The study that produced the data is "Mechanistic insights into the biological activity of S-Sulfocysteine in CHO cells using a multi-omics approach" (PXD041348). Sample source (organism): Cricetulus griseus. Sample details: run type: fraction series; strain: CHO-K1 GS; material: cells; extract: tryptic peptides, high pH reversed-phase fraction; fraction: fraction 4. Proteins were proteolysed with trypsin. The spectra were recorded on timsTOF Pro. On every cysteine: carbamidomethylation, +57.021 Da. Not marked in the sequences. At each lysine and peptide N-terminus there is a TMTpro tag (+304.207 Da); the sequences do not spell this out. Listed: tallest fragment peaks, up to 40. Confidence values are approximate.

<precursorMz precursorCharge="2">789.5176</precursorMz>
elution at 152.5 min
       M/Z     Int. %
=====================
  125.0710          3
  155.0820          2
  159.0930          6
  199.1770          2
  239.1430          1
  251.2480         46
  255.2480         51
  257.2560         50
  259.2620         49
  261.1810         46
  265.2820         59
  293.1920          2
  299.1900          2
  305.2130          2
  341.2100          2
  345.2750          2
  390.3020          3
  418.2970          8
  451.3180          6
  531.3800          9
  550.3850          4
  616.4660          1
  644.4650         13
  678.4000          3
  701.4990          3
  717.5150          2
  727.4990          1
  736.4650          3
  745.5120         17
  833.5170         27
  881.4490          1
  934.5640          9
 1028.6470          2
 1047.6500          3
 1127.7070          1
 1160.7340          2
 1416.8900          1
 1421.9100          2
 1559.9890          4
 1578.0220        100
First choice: LLLTPWVK
Match confidence: 99%
Molecular formula: C65[13C]14H130N12[15N]4O16; Intensity explained: 40%; Bonds covered: 7 of 7; From protein: Eukaryotic translation initiation factor 3 subunit A (EIF3A, A0A061IEX0); Location: 169-176; Organism: Cricetulus griseus; Neutral mass: 1577.021 Da; Order taken from the database: none
Assignments:
| m/z | ion |
|---|---|
| 159.0930 | imm. W |
| 305.2130 | tag ion |
| 390.3020 | a1 |
| 418.2970 | b1 |
| 451.3180 | y1 |
| 531.3800 | b2 |
| 550.3850 | y2 |
| 616.4660 | a3 |
| 644.4650 | b3 |
| 717.5150 | a4 |
| 727.4990 | b4-H2O |
| 736.4650 | y3 |
| 745.5120 | b4 |
| 833.5170 | y4 |
| 934.5640 | y5 |
| 1028.6470 | b6 |
| 1047.6500 | y6 |
| 1127.7070 | b7 |
| 1160.7340 | y7 |
| 1578.0220 | precursor |